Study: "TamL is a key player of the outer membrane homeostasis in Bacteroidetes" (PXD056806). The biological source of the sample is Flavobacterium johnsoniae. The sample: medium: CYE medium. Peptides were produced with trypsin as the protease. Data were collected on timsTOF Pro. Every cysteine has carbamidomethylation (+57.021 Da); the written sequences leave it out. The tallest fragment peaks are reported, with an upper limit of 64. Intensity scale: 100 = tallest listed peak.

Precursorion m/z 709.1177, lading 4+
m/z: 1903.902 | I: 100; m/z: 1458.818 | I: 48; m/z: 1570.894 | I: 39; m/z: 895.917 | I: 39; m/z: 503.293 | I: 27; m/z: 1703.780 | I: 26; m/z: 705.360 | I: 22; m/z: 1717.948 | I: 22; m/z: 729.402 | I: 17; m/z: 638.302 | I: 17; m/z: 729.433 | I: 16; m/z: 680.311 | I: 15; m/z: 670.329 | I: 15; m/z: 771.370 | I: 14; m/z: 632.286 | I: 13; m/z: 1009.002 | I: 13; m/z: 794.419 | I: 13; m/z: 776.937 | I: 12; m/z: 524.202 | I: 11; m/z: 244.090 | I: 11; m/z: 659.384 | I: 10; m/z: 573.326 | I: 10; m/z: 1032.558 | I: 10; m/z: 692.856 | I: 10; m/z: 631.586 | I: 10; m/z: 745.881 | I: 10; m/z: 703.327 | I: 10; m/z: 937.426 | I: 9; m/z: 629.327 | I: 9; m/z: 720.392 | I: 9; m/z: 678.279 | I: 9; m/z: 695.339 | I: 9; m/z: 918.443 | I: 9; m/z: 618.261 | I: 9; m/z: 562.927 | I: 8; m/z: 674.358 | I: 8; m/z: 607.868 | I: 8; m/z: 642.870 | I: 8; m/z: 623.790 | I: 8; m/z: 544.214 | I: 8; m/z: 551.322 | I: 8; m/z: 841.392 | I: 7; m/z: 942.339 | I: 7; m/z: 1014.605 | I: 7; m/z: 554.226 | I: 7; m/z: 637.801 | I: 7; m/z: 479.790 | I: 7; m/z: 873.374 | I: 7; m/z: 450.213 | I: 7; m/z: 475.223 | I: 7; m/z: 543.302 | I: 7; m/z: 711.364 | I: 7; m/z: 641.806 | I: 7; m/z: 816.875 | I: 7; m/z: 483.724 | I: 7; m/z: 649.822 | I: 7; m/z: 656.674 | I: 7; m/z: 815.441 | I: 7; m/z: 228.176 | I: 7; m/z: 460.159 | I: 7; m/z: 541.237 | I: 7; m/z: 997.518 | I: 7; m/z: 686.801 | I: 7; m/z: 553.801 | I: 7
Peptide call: GGDLRNGTSSGNFLNELSGKVAGVNITR (prob. 90%)
Modified residues: none; Calculated monoisotopic mass: 2832.4478 Da; Precursor mass error: -2.2 ppm; Bonds covered: 10 of 27; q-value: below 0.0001; Source protein: SusC-like TonB-dependent receptor (Fjoh_0403, A5FMY7); Position in protein: 128-155; Precursor neutral mass: 2832.442 Da
Assignments:
503.29: y4
659.38: y6
1014.61: y10
551.32: y11(2+)
607.87: y12(2+)
729.40: y14(2+)
1570.89: y15
1717.95: y16
573.33: y16(3+)
670.33: b7
771.37: b8
632.29: b13(2+)
720.39: y14-H2O(2+)
776.94: y15-H2O(2+)
841.39: b9-NH3
680.31: b14-NH3(2+)